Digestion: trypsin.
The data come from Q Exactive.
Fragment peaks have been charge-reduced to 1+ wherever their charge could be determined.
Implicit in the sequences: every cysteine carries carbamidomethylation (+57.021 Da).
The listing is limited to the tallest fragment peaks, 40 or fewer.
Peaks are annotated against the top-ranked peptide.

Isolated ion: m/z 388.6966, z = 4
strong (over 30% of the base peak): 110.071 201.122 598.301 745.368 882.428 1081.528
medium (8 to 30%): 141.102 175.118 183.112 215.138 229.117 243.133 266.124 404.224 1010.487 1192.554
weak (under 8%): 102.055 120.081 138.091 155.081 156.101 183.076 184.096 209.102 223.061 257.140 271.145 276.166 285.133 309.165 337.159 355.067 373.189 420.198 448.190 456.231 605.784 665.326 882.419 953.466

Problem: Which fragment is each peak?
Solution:
ion	m/z
a2	201.122
immonium H	110.071
y6	745.368
y5	598.301
y7	882.428
y10	1081.528
int LE-CO	215.138
y11-H2O	1192.554
y9	1010.487
y1	175.118
y3	404.224
int LE	243.133
b2	229.117
int HQ	266.124
immonium F	120.081
y2	276.166
int HF	285.133
int AH	209.102
immonium E	102.055
int HF-CO	257.140
y6 2+	373.189
y8	953.466
y11 2+	605.784
y4 2+	271.145
int AGAH	337.159

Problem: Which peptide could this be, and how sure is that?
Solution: DLLEAGAHFGHQTR (prob. 99%)

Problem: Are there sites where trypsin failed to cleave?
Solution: There are none.